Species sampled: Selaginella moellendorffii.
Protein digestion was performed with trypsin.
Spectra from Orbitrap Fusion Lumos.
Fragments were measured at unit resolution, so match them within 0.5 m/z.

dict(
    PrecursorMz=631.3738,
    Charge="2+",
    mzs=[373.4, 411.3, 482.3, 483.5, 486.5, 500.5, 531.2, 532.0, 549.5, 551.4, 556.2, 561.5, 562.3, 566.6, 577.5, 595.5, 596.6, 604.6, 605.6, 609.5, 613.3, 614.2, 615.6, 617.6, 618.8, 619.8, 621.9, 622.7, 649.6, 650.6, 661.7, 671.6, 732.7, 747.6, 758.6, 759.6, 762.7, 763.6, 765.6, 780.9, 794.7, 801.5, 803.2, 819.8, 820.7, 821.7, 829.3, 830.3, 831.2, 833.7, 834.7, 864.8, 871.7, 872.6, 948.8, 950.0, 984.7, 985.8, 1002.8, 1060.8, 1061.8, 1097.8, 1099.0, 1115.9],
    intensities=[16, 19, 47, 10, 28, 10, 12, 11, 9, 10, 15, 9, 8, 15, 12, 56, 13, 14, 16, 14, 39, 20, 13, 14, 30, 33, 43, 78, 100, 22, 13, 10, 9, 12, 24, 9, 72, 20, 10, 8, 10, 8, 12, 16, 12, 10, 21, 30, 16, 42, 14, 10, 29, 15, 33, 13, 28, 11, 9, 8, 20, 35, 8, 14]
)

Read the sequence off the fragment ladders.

Precursor m/z 631.3738 at 2+ works out to 1260.733 Da neutral mass.

Series: y; read from: C-terminus; start: water plus a proton (19.018):
y(n) 373.4: +354.4 = an open gap
y(n) 486.5: +113.1 = L/I
y(n) 649.6: +163.1 = Y
y(n) 762.7: +113.1 = L/I
y(n) 833.7: +71.0 = A
y(n) 948.8: +115.1 = D
y(n) 1061.8: +113.0 = L/I
Intact peptide (MH+) less the final y ion: 199.9 = a gap that fits A + E, or C + P, or L/I + S, or T + V (order open)

Starting from a proton (1.007), the b series reads from the N-terminus:
b(n) 500.5: +499.5 = an open gap
b(n) 1002.8: +502.3 = an open gap
Subtract the last b ion from the whole peptide (MH+, less water): 240.9 = a gap that fits K/Q + L/I (order open)

Given the precursor mass, the b ion at 1002.8 and the y ion at 373.4 break bonds that are 113.5 apart: L/I

Sequence with mass gaps: <gap 199.9>LDALYLL<gap 240.9>. L stands for leucine or isoleucine, which have the same mass.

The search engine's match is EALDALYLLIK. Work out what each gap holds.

Gap 199.9 -> EA (200.080)
Gap 240.9 -> IK (241.179)
The peptide's calculated mass is 1260.733 Da.

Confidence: 0.99
Ions assigned:
373.4  y3
486.5  y4
649.6  y5
762.7  y6
833.7  y7
948.8  y8
1061.8  y9
500.5  b5
1002.8  b9
411.3  b4-H2O
595.5  b6-H2O
758.6  b7-H2O
871.7  b8-H2O
984.7  b9-H2O
1097.8  b10-H2O
622.7  precursor-H2O²⁺
596.6  b6-H2O isotope
650.6  y5 isotope
759.6  b7-H2O isotope
763.6  y6 isotope
834.7  y7 isotope
872.6  b8-H2O isotope
950.0  y8 isotope
985.8  b9-H2O isotope
1099.0  b10-H2O isotope